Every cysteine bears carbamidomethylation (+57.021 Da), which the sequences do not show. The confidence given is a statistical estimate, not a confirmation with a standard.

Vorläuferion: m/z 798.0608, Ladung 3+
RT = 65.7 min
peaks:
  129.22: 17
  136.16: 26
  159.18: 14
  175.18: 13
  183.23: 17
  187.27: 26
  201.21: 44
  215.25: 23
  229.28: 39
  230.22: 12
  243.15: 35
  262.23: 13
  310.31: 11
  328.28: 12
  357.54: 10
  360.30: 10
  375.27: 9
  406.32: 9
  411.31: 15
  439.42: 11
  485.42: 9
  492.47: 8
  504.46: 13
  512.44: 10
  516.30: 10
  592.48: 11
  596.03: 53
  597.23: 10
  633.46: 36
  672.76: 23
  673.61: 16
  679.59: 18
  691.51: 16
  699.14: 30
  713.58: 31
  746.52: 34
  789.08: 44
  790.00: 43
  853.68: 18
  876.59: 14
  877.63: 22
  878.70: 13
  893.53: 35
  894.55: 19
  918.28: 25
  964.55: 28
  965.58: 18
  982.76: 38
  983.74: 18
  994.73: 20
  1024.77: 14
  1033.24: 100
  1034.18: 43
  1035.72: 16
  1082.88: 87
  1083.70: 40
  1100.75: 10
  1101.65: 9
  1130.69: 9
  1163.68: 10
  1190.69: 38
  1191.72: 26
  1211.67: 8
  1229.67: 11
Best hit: EVVTEEERQEQAAFIEEISR
Reliability: 99%
Precursor error: +2.2 ppm
Matched intensity: 49%
Ions assigned:
175.18,y1
201.21,a2
229.28,b2
262.23,y2
310.31,b3-H2O
328.28,b3
375.27,y3
411.31,b4-H2O
504.46,y4
633.46,y5
679.59,b11 2+
746.52,y6
789.08,y13 2+
853.68,y14 2+
893.53,y7
894.55,y7 isotope
918.28,y15 2+
964.55,y8
965.58,y8 isotope
982.76,y16 2+
1033.24,y17 2+
1035.72,y9
1082.88,y18 2+
1100.75,b19-H2O 2+ or b9
1163.68,y10
1211.67,b10-H2O
1229.67,b10

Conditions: Source organism: Arabidopsis thaliana. Recorded for this sample: material: seedlings; time: 10 days old. The proteins underwent trypsin digestion. The mass spectrometer was Orbitrap Fusion. Expect fragment mass errors of up to 0.5 m/z.